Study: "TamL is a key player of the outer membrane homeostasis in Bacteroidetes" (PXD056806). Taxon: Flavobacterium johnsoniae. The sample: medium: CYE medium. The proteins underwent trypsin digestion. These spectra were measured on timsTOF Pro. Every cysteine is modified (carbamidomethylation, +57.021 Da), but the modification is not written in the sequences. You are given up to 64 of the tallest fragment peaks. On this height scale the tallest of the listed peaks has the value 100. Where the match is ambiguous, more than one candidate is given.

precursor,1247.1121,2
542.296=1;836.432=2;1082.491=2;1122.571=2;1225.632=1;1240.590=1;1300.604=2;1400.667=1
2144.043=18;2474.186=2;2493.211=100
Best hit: YSVPLSQTFAVFADMGAGFQTQK
Confidence in the match: 0.60
Fragment ions: 542.30 (b5-H2O) | 836.43 (y8) | 1082.49 (y10) | 1300.60 (y12) | 2144.04 (y20) | 2493.21 (precursor)